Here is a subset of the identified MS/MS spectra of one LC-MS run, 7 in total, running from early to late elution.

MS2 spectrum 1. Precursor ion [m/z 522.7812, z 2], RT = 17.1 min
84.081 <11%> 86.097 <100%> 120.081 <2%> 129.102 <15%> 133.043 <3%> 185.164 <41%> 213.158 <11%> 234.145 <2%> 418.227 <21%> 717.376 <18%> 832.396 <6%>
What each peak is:
| m/z | ion |
|---|---|
| 234.145 | y2 +SK |
| 418.227 | y4 +PS |
| 717.376 | y7 +PTT |
| 832.396 | y8 +D |
| 213.158 | b2 +IV |
| 129.102 | y1-H2O |
| 185.164 | a2 |
| 84.081 | immonium K-NH3 |
| 86.097 | immonium L/I |
Assignment: IVDPTTPSSK (90%)
Molecular formula: C45H77N11O17
Order not shown by the fragments: I1-V2, P4-T6, P7-S8, S9-K10

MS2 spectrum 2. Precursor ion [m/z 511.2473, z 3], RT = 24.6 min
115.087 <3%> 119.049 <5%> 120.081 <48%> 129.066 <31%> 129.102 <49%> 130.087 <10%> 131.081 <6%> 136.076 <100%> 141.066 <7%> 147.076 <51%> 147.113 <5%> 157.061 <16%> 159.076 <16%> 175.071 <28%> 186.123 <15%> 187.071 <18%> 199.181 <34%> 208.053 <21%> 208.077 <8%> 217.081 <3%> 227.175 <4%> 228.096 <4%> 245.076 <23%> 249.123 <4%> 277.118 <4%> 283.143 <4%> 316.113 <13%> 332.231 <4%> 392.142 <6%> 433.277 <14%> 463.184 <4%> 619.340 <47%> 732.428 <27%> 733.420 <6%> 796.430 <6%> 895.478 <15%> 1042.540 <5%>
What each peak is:
| m/z | ion |
|---|---|
| 147.113 | y1 +K |
| 332.231 | y3 +GK |
| 433.277 | y4 +T |
| 619.340 | y6 +GE |
| 732.428 | y7 +L |
| 895.478 | y8 +Y |
| 1042.540 | y9 +F |
| 175.071 | b2 +SS |
| 129.102 | y1-H2O |
| 130.087 | y1-NH3 |
| 157.061 | b2-H2O |
| 228.096 | b3-H2O |
| 147.076 | a2 |
| 131.081 | int SA-CO |
| 141.066 | int SA-H2O |
| 159.076 | int SA |
| 186.123 | int GK |
| 187.071 | int AD |
| 217.081 | int DE-CO |
| 245.076 | int DE |
| 249.123 | int EF-CO |
| 277.118 | int EF |
| 316.113 | int ADE |
| 392.142 | int DEF |
| 463.184 | int ADEF |
| 120.081 | immonium F |
| 136.076 | immonium Y |
Assignment: SSADEFYLGETGKK (99%)
Molecular formula: C67H102N16O25
Order not shown by the fragments: A3-E5, G9-E10, G12-K13

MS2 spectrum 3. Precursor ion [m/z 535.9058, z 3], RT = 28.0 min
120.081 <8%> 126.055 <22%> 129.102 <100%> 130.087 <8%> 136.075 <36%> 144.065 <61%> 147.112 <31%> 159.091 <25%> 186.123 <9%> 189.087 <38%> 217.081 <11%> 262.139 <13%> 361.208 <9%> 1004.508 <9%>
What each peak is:
| m/z | ion |
|---|---|
| 147.112 | y1 +K |
| 262.139 | y2 +D |
| 361.208 | y3 +V |
| 217.081 | b2 +DT |
| 129.102 | y1-H2O |
| 130.087 | y1-NH3 |
| 189.087 | a2 |
| 186.123 | int GK |
| 136.075 | immonium Y |
| 159.091 | immonium W |
Assignment: DTDGKYYDTWVDK (90%)
Molecular formula: C72H100N16O26
Order not shown by the fragments: D1-T2, D3-W10

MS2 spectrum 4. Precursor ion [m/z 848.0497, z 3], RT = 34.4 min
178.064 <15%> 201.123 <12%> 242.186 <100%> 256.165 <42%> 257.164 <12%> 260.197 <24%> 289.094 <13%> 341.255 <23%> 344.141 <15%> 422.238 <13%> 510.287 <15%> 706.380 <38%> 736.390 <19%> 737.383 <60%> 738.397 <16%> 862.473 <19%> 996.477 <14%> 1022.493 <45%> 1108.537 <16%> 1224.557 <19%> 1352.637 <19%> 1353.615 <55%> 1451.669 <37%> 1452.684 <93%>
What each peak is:
| m/z | ion |
|---|---|
| 422.238 | y3 +FQK |
| 706.380 | y6 +GNL |
| 862.473 | y8 +GV |
| 1022.493 | y9 +C[Carbamidomethyl] |
| 289.094 | b2 +C[Carbamidomethyl]Q |
Assignment: C[Carbamidomethyl]QKLDTC[Carbamidomethyl]EEDQIC[Carbamidomethyl]GVGNLFQK (90%)
Molecular formula: C104H168N30O38S3
Order not shown by the fragments: C1-Q2, K3-I12, G14-V15, G16-L18, F19-K21

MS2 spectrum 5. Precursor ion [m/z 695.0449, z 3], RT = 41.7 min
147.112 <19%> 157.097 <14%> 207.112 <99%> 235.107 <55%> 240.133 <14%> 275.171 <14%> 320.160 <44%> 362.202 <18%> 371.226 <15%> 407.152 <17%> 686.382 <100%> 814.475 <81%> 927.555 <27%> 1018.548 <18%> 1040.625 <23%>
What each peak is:
| m/z | ion |
|---|---|
| 147.112 | y1 +K |
| 275.171 | y3 +GA |
| 362.202 | y4 +S |
| 686.382 | y8 |
| 814.475 | y9 +K |
| 927.555 | y10 +I |
| 157.097 | b2 +GV |
| 320.160 | b3 +Y |
| 207.112 | int YA-CO |
| 235.107 | int YA |
Assignment: GVYAGDFYGLLIKGPAVSGAK (90%)
Molecular formula: C98H151N23O27
Order not shown by the fragments: G1-V2, A4-L11, G14-V17, G19-A20

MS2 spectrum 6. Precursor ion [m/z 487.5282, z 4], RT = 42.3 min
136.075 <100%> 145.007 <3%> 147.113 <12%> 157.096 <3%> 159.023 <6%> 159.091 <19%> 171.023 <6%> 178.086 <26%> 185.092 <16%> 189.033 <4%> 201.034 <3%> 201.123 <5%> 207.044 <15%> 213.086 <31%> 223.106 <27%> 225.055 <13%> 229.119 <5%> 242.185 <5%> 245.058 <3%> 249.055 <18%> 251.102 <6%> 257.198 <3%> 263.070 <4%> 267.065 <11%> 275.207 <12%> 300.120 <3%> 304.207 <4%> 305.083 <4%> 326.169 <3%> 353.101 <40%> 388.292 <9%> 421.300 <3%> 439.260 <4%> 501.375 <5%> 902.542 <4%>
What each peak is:
| m/z | ion |
|---|---|
| 147.113 | y1 +K |
| 275.207 | y2 +K |
| 388.292 | y3 +I |
| 501.375 | y4 +L |
| 902.542 | y7 +NTW |
| 251.102 | b2 +YS |
| 257.198 | y2-H2O |
| 223.106 | a2 |
| 157.096 | int SP-CO |
| 185.092 | int SP |
| 201.123 | int DI-CO |
| 213.086 | int PD |
| 229.119 | int DI |
| 242.185 | int KI |
| 300.120 | int SPD |
| 326.169 | int PDI |
| 136.075 | immonium Y |
| 159.091 | immonium W |
Assignment: YSPDIIDKINTWLIKK (90%)
Molecular formula: C92H147N21O25
Order not shown by the fragments: Y1-S2, P3-I9, N10-W12

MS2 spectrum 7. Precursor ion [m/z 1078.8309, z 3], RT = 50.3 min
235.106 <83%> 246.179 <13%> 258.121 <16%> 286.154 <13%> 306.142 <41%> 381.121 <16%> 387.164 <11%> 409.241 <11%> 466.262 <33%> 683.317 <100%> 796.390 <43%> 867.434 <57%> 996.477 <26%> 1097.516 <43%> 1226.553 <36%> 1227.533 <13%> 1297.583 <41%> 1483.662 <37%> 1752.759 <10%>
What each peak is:
| m/z | ion |
|---|---|
| 246.179 | y2 +VK |
| 409.241 | y3 +Y |
| 466.262 | y4 +G |
| 683.317 | y6 +GC[Carbamidomethyl] |
| 796.390 | y7 +L |
| 867.434 | y8 +A |
| 996.477 | y9 +E |
| 1097.516 | y10 +T |
| 1226.553 | y11 +E |
| 1297.583 | y12 +A |
| 1483.662 | y13 +W |
| 235.106 | b2 +SF |
| 306.142 | b3 +A |
| 258.121 | int WA |
| 286.154 | int VW |
| 381.121 | int C[Carbamidomethyl]GY |
| 387.164 | int WAE |
Assignment: SFASSGGPMIGHYTQMVWAETEALGC[Carbamidomethyl]GYVK (90%)
Molecular formula: C143H212N36O44S3
Order not shown by the fragments: S1-F2, S4-V17, G25-C26, V29-K30

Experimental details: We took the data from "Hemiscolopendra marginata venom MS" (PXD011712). Sample species: Hemiscolopendra marginata. Proteomic characterisation of whole venom from two individual centipedes (Hemiscolopendra marginata). Each venom was trypsin-digested, spiked with E. coli protein standards and run in technical triplicate for label-free quantification. Whole venom (5 ug) trypsin-digested (ProteoExtract kit), spiked with three E. coli standard proteins; nanoLC (Acclaim PepMap C18, 60 min gradient) on Q Exactive HF, data-dependent top-20 HCD, label-free. The sample: material: whole venom; treatment: spiked with E. coli protein standards. Digestion enzyme: trypsin.